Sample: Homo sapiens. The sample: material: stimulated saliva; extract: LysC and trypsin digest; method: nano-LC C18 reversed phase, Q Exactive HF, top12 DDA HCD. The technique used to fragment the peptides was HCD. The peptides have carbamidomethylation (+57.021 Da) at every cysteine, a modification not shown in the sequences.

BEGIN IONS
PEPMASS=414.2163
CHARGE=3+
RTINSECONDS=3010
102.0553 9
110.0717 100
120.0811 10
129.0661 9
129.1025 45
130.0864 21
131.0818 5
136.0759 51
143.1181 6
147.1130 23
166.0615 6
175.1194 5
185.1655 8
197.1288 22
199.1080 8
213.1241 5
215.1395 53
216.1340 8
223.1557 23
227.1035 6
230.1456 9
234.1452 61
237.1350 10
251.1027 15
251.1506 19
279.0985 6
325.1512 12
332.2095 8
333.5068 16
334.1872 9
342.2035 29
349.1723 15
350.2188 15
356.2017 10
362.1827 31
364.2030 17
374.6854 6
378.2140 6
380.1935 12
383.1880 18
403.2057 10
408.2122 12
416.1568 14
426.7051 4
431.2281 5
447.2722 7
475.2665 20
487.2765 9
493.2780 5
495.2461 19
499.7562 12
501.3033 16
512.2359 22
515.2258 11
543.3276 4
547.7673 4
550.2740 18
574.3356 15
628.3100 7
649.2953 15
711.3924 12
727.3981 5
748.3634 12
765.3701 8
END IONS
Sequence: EIHIVHYN[Deamidated]SK
Conf.: very strong, 99%
Monoisotopic mass: 1239.6248 Da
Mass error: +1.8 ppm
Share of listed intensity explained: 74%
Order not shown by the fragments: E1-I2
Annotated peaks:
147.1130 y1
234.1452 y2
349.1723 y3
512.2359 y4
649.2953 y5
325.1512 y5 2+
748.3634 y6
374.6854 y6 2+
431.2281 y7 2+
499.7562 y8 2+
333.5068 y8 3+
380.1935 b3
493.2780 b4
547.7673 b9 2+
129.1025 y1-H2O
130.0864 y1-NH3
216.1340 y2-H2O
362.1827 b3-H2O
475.2665 b4-H2O
574.3356 b5-H2O
711.3924 b6-H2O
356.2017 b6-H2O 2+
495.2461 b8-H2O 2+
102.0553 a1
215.1395 a2
408.2122 prec-H2O 3+
223.1557 int. IH-CO
237.1350 int. VH
251.1027 int. YN[Deamidated]-CO
251.1506 int. IH
279.0985 int. YN[Deamidated]
350.2188 int. HIV
416.1568 int. HYN[Deamidated]
487.2765 int. HIVH
515.2258 int. VHYN[Deamidated]
110.0717 imm. H
136.0759 imm. Y